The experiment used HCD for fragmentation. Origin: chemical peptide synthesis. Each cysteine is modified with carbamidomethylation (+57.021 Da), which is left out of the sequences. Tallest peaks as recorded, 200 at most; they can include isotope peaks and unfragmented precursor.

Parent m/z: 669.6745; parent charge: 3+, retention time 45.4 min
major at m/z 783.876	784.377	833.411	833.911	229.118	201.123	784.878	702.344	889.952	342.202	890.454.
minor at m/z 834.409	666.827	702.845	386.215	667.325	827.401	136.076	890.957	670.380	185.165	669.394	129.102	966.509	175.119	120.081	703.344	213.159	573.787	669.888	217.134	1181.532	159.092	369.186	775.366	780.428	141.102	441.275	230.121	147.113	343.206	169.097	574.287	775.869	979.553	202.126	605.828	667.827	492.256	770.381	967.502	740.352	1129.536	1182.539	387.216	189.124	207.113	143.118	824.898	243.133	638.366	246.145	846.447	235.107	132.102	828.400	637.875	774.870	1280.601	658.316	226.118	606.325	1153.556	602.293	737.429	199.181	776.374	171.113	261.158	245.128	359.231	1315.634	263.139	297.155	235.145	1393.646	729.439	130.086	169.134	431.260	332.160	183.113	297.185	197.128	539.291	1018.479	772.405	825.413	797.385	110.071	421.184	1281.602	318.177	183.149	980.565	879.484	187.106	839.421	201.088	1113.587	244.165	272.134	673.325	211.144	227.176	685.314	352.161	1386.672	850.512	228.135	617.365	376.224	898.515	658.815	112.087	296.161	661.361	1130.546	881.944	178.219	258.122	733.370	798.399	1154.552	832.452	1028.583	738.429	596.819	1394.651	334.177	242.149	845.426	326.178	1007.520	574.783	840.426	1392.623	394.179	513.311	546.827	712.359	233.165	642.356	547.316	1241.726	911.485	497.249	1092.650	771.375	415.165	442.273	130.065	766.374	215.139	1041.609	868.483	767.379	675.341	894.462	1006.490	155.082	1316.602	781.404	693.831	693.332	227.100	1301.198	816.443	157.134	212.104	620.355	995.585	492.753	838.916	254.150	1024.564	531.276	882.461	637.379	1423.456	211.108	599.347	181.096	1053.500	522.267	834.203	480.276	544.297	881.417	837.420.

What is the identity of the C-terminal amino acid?
Arginine [R].

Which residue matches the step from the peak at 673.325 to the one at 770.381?
Subtraction gives 97.056, which matches the residue mass of proline (P) (97.053).

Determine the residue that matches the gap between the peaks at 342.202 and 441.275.
Taking the difference yields 99.073, in agreement with valine (V), residue mass 99.068.

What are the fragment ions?
ion	m/z
immonium R-17	112.087
immonium Y	136.076
int(PA-28)	141.102
int(GP)	155.082
immonium W	159.092
int(PA)	169.097
y_1	175.119
int(LV-28)	185.165
int(LL-28)	199.181
a_2	201.123
a_2 iso1	202.126
int(YA-28)	207.113
b_2-18	211.108
int(PN)	212.104
int(LV)	213.159
int(GPA)	226.118
int(EP)	227.100
int(LL)	227.176
b_2	229.118
b_2 iso1	230.121
int(YA)	235.107
int(VY-28)	235.145
int(AW)	258.122
int(VY)	263.139
y_2-17	272.134
int(VYA)	334.177
b_3	342.202
b_3 iso1	343.206
y_3-17	369.186
int(LVY)	376.224
y_3	386.215
y_3 iso1	387.216
int(YAW)	421.184
b_4	441.275
y_9^2	492.256
y_9^2 iso1	492.753
y_4-18	497.249
y_10^2	573.787
y_10^2 iso1	574.287
y_5	602.293
y_11-17^2	658.316
y_11-17^2 iso1	658.815
y_11^2	666.827
y_11^2 iso1	667.325
y_11^2 iso2	667.827
y_6	673.325
y_12-17^2	693.831
y_12^2	702.344
y_12^2 iso1	702.845
y_12^2 iso2	703.344
y_7	770.381
y_13-18^2	774.870
y_13-17^2	775.366
y_13-17^2 iso1	775.869
y_13-17^2 iso2	776.374
y_13^2	783.876
y_13^2 iso1	784.377
y_13^2 iso2	784.878
y_14-17^2	824.898
y_8	827.401
y_8 iso1	828.400
y_14^2	833.411
y_14^2 iso1	833.911
y_14^2 iso2	834.409
y_15^2	889.952
y_15^2 iso1	890.454
y_15^2 iso2	890.957
y_10-17	1129.536
y_10-17 iso1	1130.546

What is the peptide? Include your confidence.
1. DLLVYAWYRGPASEPNR: 0.99

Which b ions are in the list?
b2, b3 and b4.